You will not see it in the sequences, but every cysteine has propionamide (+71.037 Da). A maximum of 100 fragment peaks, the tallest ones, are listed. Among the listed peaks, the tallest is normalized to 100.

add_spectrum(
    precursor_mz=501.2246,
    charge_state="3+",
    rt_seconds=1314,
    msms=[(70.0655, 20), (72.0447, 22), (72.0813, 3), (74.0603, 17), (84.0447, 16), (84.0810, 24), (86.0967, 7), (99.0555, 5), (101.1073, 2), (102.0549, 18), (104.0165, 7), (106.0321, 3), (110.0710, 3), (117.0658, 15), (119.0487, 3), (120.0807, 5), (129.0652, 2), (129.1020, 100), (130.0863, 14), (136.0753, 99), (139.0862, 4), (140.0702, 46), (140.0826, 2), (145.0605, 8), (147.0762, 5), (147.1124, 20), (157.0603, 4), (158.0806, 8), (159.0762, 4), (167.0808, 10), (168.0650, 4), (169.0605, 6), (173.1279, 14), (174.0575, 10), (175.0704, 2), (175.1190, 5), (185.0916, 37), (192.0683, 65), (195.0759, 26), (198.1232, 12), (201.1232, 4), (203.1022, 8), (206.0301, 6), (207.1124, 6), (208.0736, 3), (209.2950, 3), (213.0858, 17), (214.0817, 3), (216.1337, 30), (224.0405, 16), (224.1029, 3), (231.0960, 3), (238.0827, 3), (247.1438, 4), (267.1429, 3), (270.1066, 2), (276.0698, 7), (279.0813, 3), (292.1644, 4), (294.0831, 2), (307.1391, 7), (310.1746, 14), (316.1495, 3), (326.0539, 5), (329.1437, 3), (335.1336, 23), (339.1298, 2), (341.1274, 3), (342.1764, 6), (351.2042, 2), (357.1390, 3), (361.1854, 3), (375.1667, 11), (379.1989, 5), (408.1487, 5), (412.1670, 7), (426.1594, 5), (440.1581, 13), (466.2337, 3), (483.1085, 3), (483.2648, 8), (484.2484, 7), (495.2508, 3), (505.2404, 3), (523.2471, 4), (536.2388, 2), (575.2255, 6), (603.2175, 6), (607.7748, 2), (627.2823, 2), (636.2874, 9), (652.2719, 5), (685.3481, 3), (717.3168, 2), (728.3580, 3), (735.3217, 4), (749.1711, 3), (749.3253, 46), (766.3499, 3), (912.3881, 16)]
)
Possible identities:
  ETGSSKYPN(-17.03)CAYK - 75%
Peak annotations:
  70.0655 P immonium
  74.0603 y1²⁺
  84.0447 E-H2O immonium
  84.0810 K-NH3 immonium
  101.1073 K immonium
  102.0549 a1
  129.1020 y1-H2O
  130.0863 y1-NH3
  136.0753 Y immonium
  147.0762 y2-NH3²⁺
  147.1124 y1
  203.1022 a2
  213.0858 b2-H2O
  231.0960 b2
  270.1066 b3-H2O
  292.1644 y2-H2O
  310.1746 y2
  357.1390 b4-H2O
  361.1854 int(SKY-H2O)
  375.1667 y6²⁺
  379.1989 int(SKY)
  440.1581 int(PN(-17.03)CA)
  603.2175 int(PN(-17.03)CAY)
  607.7748 y10²⁺
  627.2823 y11-H2O²⁺
  636.2874 y11²⁺
  652.2719 y5
  735.3217 b7-H2O
  749.3253 y6
  912.3881 y7

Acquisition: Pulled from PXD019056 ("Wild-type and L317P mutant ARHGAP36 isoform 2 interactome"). Organism of origin: Mus musculus. Sample details: strain: NIH-3T3; material: fibroblast cells; treatment: retroviral transduction of ARHGAP36-LAP; time: 24 hours after transduction; medium: DMEM with 10% calf serum; extract: LAP tandem affinity purification (anti-GFP and S-protein beads), on-bead digest. Protein cleavage by trypsin.